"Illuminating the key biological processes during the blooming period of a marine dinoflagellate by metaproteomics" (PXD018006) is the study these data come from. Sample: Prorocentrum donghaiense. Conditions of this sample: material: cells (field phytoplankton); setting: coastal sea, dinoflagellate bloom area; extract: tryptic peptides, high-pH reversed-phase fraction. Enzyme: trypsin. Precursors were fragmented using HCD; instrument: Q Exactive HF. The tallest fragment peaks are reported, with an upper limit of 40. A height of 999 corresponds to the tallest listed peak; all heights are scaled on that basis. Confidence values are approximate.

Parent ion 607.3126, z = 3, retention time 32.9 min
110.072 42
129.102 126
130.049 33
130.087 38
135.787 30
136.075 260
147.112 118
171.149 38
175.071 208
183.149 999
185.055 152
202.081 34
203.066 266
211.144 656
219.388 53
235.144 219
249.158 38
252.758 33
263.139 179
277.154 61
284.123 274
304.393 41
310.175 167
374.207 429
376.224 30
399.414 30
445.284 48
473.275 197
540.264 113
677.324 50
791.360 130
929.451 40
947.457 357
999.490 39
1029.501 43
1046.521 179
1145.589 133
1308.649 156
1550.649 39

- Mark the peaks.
  * 147.112 = y1
* 310.175 = y2
* 540.264 = y4
* 677.324 = y5
* 791.360 = y6
* 947.457 = y8
* 1046.521 = y9
* 1145.589 = y10
* 1308.649 = y11
* 203.066 = b2
* 129.102 = y1-18
* 130.087 = y1-17
* 929.451 = y8-18
* 1029.501 = y9-17
* 185.055 = b2-18
* 284.123 = b3-18
* 175.071 = a2
* 183.149 = internal-PI-28
* 211.144 = internal-PI
* 235.144 = internal-YV-28
* 249.158 = internal-IY-28
* 263.139 = internal-YV
* 277.154 = internal-IY
* 374.207 = internal-PIY
* 376.224 = internal-IYV
* 473.275 = internal-VPIY
* 110.072 = H immonium
* 136.075 = Y immonium

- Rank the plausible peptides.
  DSVPIYVVGVNHTEYK [firm]

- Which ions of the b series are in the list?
  b2.

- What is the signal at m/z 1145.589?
  What appears at m/z 1145.589 is y10, namely the last 10 residues (VVGVNHTEYK), charge 1+.